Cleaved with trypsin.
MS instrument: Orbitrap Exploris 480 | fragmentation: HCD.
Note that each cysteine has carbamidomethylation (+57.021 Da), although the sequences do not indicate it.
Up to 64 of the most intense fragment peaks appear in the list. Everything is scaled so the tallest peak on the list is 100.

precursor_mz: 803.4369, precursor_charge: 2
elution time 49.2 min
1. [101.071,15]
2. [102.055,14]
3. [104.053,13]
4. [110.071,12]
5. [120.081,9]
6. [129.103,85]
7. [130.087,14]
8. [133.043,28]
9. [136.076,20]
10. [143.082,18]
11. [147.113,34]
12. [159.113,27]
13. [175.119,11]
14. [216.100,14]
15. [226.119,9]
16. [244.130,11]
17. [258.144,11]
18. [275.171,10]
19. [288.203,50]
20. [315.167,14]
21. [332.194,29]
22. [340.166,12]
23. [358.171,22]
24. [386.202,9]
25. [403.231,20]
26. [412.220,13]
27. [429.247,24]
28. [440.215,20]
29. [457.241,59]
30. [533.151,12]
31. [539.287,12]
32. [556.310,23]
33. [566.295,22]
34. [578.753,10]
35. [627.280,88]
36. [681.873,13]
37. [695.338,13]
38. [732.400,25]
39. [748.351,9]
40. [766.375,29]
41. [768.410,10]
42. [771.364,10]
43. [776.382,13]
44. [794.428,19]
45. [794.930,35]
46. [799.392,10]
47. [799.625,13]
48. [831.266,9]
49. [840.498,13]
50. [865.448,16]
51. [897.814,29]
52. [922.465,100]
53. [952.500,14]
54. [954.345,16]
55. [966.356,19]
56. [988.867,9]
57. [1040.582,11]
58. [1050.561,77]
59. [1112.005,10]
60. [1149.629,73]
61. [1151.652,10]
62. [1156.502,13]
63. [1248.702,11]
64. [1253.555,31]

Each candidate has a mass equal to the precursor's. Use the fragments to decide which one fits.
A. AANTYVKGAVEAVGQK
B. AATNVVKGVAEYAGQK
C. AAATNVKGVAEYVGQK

B
Matched fragment ions of the b and y series: 7 for A, 21 for B and 6 for C.

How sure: confident
Identified fragments: imm(Q) (101.071), imm(E) (102.055), y1-H2O (129.103), y1-NH3 (130.087), imm(Y) (136.076), b2 (143.082), y1 (147.113), internal TN (216.100), b3-H2O (226.119), b3 (244.130), y2-NH3 (258.144), y2 (275.171), y3-NH3 (315.167), y3 (332.194), b4-H2O (340.166), b4 (358.171), y4-NH3 (386.202), y4 (403.231), a5 (429.247), b5-NH3 (440.215), b5 (457.241), b6-NH3 (539.287), b6 (556.310), y5 (566.295), y13++ (681.873), y6 (695.338), y14++ (732.400), y7 (766.375), prec-H2O++ (794.428), prec-NH3++ (794.930), b9 (840.498), y8 (865.448), y9 (922.465), b11 (1040.582), y10 (1050.561), y11 (1149.629), y12 (1248.702)